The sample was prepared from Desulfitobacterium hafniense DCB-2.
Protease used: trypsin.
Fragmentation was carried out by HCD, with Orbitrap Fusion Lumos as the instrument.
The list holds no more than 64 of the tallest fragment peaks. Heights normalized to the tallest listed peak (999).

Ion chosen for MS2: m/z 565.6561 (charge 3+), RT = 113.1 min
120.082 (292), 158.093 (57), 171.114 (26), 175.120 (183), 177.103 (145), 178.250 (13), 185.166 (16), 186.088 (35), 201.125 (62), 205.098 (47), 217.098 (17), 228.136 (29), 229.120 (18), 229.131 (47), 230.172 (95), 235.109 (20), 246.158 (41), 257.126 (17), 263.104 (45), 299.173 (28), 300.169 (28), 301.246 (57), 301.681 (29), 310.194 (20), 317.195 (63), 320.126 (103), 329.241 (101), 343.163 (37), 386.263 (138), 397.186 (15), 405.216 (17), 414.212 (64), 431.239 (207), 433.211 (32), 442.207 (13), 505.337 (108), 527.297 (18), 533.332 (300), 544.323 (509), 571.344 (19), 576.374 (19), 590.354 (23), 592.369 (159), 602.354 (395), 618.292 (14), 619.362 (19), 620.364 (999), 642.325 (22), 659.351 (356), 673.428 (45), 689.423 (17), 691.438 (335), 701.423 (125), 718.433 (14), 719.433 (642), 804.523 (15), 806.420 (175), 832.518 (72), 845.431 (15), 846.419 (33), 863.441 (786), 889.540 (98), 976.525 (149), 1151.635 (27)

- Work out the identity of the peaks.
  120.082 (immonium F) | 158.093 (y1-NH3) | 171.114 (int(IG)) | 175.120 (y1) | 177.103 (int(GF-CO)) | 186.088 (int(NA)) | 201.125 (int(DI-CO)) | 205.098 (int(GF)) | 217.098 (int(FS-H2O)) | 228.136 (int(IN)) | 229.120 (int(DI)) | 229.131 (y2-NH3) | 230.172 (whole tag) | 235.109 (int(FS)) | 246.158 (y2) | 257.126 (int(NAA)) | 263.104 (int(FD)) | 299.173 (int(INA)) | 300.169 (y3-NH3) | 301.246 (a1) | 317.195 (y3) | 320.126 (int(GFD)) | 329.241 (b1) | 343.163 (int(DIN)) | 386.263 (b2) | 414.212 (y4-NH3) | 431.239 (y4) | 433.211 (int(IGFD)) | 505.337 (a3) | 527.297 (y5-NH3) | 533.332 (b3) | 544.323 (y5) | 592.369 (a4) | 602.354 (b4-H2O) | 620.364 (b4) | 642.325 (y6-NH3) | 659.351 (y6) | 691.438 (a5) | 701.423 (b5-H2O) | 719.433 (b5) | 804.523 (a6) | 806.420 (y7) | 832.518 (b6) | 845.431 (y8-H2O) | 846.419 (y8-NH3) | 863.441 (y8) | 889.540 (b7) | 976.525 (y9) | 1151.635 (b9)

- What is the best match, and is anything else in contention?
  #1 [+229.1629]-VGFSVIGFDINAAR | near certain

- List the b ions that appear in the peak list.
  b1, b2, b3, b4, b5, b6, b7 and b9.